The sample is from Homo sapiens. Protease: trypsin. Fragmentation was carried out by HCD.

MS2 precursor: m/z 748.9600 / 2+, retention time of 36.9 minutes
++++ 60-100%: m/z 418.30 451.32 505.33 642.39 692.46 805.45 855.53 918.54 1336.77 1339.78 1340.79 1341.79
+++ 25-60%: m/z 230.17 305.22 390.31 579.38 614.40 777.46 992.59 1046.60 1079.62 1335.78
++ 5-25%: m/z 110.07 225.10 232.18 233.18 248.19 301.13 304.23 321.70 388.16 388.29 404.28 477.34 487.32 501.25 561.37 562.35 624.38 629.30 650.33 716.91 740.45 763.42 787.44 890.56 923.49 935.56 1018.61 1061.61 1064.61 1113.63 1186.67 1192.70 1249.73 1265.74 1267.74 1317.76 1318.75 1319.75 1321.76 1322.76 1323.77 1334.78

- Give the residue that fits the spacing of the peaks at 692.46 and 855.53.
  Gap 163.07: tyrosine (Y), residue mass 163.06.

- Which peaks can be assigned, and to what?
  110.07 (H immonium); 225.10 (SH internal); 301.13 (HY internal); 305.22 (whole tag); 388.16 (SHY internal); 390.31 (a1); 418.30 (b1); 451.32 (y1); 477.34 (a2); 487.32 (b2-H2O); 501.25 (SHYL internal); 505.33 (b2); 561.37 (y2-H2O); 562.35 (y2-NH3); 579.38 (y2); 614.40 (a3); 624.38 (b3-H2O); 642.39 (b3); 692.46 (y3); 740.45 (prec-NH3(2+)); 777.46 (a4); 787.44 (b4-H2O); 805.45 (b4); 855.53 (y4); 918.54 (b5); 992.59 (y5); 1018.61 (a6); 1046.60 (b6); 1061.61 (y6-H2O); 1079.62 (y6)

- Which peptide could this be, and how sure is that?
  (tmtpro)-LSHYLQK(tmtpro)
P(correct): 99%
Lower-ranked matches: none found

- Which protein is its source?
  CTP synthase 1 (CTPS1, P17812), residues 551 to 557.

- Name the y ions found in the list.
  y1, y2, y3, y4, y5 and y6.